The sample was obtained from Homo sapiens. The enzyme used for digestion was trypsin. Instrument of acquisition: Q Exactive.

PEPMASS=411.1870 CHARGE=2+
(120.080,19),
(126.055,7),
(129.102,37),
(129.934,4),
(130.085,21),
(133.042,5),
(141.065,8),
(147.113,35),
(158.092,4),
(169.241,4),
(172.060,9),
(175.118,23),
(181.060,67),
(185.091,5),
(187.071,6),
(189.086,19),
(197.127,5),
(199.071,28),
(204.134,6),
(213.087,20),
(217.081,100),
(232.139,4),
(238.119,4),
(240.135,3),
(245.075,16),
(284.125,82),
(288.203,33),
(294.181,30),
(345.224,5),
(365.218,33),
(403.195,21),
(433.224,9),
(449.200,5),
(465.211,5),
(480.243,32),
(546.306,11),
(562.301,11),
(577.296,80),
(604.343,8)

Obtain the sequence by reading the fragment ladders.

With m/z 411.1870 and charge 2+, the precursor has a neutral mass of 820.359 Da.

The y-ion series, read from the C-terminus, with a start of 19.018 (water plus a proton):
y1 147.113: +128.095 = K
y2 294.181: +147.068 = F
y3 365.218: +71.037 = A
y4 480.243: +115.025 = D
y5 577.296: +97.053 = P
From the final y ion to the full peptide (MH+): 244.07 = a gap consistent with D + E, or M(+15.99) + P

That gives [244.07 Da]PDAFK; these steps do not settle the rest.

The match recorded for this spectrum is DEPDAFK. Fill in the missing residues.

Gap 244.07 -> DE (244.070)
The peptide's calculated mass is 820.360 Da.

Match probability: 0.98
Fragment assignments:
y1+: 147.113
y2+: 294.181
y3+: 365.218
y4+: 480.243
y5+: 577.296
b2+: 245.075
y1-H2O+: 129.102
y1-NH3+: 130.085
a2+: 217.081
internal-PD-CO: 185.091
internal-DA: 187.071
internal-PD: 213.087
internal-PDA: 284.125
Imm-F: 120.080